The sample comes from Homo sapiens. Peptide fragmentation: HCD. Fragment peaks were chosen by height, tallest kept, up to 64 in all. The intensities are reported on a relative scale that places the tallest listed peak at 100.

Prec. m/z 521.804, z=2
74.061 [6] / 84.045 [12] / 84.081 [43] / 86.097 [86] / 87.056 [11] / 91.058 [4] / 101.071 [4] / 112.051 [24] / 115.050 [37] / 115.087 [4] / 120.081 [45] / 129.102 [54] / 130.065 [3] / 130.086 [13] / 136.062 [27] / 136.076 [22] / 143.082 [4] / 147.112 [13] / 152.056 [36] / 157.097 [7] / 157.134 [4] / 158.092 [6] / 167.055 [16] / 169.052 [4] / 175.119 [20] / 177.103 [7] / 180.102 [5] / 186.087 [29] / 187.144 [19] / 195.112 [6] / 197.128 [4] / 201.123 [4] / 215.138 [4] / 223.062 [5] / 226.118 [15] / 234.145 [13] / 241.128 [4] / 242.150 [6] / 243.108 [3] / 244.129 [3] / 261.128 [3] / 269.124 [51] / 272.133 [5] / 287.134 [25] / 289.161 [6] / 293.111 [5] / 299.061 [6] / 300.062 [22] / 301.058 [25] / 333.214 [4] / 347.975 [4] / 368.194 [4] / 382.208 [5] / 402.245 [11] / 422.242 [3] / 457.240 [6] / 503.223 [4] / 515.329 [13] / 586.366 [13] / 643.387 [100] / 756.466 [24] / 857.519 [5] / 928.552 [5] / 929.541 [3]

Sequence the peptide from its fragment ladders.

The precursor is at m/z 521.804, its charge is 2+, and its neutral mass is 1041.593 Da.

Start at 19.018 (water plus a proton) and follow the y series from the C-terminus:
y1 175.119: +156.101 = R
y2 289.161: +114.042 = N
y3 402.245: +113.084 = L/I
y4 515.329: +113.084 = L/I
y5 586.366: +71.037 = A
y6 643.387: +57.021 = G
y7 756.466: +113.079 = L/I
y8 857.519: +101.053 = T
y9 928.552: +71.033 = A
End of the y ladder to MH+: 114.05 = perhaps N, or G + G

Reading the b ions from the N-terminus, with a proton (1.007) as the start:
b? 115.050: +114.043 = perhaps N, or G + G
b? 186.087: +71.037 = A
b? 287.134: +101.047 = T
b? 457.240: +170.106 = maybe A + V, or G + L/I; order not shown

So far the sequence reads [gap 114.043]ATLGALLNR, with masses in place of the unread parts. Mass does not tell L from I, so L stands for either.

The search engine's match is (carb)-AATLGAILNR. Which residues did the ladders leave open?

- (carb)-A: calculated 114.043, observed 114.043
Peptide mass: 1041.593 Da (calculated).

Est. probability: 99%
Labelled peaks:
175.12 y1
289.16 y2
402.25 y3
515.33 y4
586.37 y5
643.39 y6
756.47 y7
857.52 y8
928.55 y9
115.05 b1
186.09 b2
287.13 b3
457.24 b5
272.13 y2-NH3
269.12 b3-H2O
382.21 b4-H2O
87.06 a1
158.09 a2
187.14 int TL-CO
197.13 int TL-H2O
215.14 int TL
242.15 int LGA
74.06 T immonium
86.10 L/I immonium